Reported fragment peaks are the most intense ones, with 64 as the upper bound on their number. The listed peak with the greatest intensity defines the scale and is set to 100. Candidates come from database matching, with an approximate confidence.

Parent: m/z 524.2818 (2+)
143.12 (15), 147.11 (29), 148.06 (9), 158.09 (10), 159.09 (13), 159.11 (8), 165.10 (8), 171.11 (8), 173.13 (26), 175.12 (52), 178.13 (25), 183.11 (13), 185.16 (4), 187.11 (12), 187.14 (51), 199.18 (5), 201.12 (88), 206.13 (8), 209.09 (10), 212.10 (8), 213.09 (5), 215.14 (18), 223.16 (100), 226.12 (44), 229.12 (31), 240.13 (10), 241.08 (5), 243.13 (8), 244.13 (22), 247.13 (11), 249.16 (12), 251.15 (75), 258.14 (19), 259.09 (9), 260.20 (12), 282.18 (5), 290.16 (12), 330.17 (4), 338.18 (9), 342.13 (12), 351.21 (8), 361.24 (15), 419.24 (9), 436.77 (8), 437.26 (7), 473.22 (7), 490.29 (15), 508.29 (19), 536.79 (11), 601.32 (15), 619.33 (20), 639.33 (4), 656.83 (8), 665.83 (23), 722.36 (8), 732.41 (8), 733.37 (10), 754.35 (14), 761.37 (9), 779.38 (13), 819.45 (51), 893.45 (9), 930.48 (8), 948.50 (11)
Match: VESLEETLK (99%)
Mods: none | Formula: C45H78N10O18 | Mass error: -0.5 ppm | Species: Equus caballus | Neutral mass: 1046.549 Da
Ions assigned:
| m/z | ion |
|---|---|
| 147.11 | y1 |
| 201.12 | a2 |
| 229.12 | b2 |
| 260.20 | y2 |
| 330.17 | internal ESL |
| 361.24 | y3 |
| 490.29 | y4 |
| 601.32 | y5-H2O |
| 619.33 | y5 |
| 732.41 | y6 |
| 819.45 | y7 |
| 930.48 | y8-H2O |
| 948.50 | y8 |

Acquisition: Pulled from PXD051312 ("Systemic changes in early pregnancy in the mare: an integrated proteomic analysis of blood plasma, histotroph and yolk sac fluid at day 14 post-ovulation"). The sample is from Equus caballus. Cleaved with trypsin. These are HCD spectra.